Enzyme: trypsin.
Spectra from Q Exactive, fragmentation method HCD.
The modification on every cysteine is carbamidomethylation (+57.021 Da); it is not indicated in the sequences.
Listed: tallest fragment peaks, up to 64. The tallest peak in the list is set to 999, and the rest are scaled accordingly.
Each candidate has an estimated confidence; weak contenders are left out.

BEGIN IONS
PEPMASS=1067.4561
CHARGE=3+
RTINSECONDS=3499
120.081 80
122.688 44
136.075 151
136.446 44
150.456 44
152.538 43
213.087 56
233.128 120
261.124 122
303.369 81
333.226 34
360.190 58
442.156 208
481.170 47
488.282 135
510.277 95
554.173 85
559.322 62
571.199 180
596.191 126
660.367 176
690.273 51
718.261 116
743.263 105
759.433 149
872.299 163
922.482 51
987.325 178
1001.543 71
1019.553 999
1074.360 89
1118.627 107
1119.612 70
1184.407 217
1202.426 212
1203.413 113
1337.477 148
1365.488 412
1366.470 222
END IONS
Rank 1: [Acetyl]-ADHDDFEDSQYPDNDEFVPYVTAGNLGK 0.99
Modified residues: acetylation on the N-terminus; Formula: C140H194N34O53; Monoisotopic mass: 3199.3530 Da; Precursor mass error: -2.1 ppm; Cleavages seen: 15 of 27; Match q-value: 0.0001; Precursor neutral mass: 3199.346 Da; Order not fixed by the main ion series: A1-D4, P12-F17, G24-K28
Peak identities: 120.081 is Imm-F | 136.075 is Imm-Y | 213.087 is internal PD | 233.128 is internal YP-CO | 261.124 is internal YP | 360.190 is internal VPY | 442.156 is internal PDND | 481.170 is b4 | 488.282 is y5 | 510.277 is y10++ | 559.322 is y6 | 571.199 is internal PDNDE | 596.191 is b5 | 660.367 is y7 | 743.263 is b6 | 759.433 is y8 | 872.299 is b7 | 922.482 is y9 | 987.325 is b8 | 1001.543 is y10-H2O | 1019.553 is y10 | 1074.360 is b9 | 1118.627 is y11 | 1184.407 is b10-H2O | 1202.426 is b10 | 1365.488 is b11